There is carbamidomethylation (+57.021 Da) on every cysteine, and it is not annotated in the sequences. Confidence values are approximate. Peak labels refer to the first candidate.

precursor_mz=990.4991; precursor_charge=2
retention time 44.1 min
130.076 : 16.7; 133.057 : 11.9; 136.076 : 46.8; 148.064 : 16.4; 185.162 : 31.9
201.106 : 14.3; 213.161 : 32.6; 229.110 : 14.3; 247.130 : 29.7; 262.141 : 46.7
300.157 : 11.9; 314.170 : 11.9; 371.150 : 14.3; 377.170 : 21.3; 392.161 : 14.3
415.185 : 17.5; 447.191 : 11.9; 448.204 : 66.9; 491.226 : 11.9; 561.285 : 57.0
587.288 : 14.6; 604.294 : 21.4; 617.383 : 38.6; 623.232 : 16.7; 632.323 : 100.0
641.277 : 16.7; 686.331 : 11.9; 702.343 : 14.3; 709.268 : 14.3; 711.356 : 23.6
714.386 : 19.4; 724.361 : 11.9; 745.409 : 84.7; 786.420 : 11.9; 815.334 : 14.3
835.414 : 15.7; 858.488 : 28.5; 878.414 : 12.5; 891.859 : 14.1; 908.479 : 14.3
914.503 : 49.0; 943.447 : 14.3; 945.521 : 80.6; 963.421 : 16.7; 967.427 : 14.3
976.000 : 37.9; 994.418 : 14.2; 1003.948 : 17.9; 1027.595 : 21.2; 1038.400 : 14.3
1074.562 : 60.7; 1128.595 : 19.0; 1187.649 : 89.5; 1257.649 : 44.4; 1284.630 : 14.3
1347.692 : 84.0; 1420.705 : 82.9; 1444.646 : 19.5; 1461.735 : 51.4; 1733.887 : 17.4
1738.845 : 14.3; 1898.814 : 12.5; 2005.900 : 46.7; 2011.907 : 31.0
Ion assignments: 247.130 = y2 +VE, 617.383 = b5, 914.503 = b8 +PAE, 1027.595 = b9 +I, 1257.649 = b11 +DD, 1420.705 = b12 +Y, 1733.887 = b15 +LAE, 702.343 = b12-NH3++, 908.479 = b16-NH3++, 136.076 = immonium Y
Shortlist:
  FRVLTPAEIDDYLAEVE, good
Mods: none
Theoretical neutral mass: 1978.9888 Da
Precursor mass error: -2.6 ppm
Share of listed intensity explained: 19%
Bond coverage: 6 of 16
Organism: Cucumis melo

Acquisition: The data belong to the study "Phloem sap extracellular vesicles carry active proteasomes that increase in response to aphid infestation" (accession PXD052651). Sample organism: Cucumis melo var. momordica. The sample: material: phloem sap extracellular vesicles. Digestion enzyme: trypsin. Measurements were performed with TripleTOF 5600 as the instrument.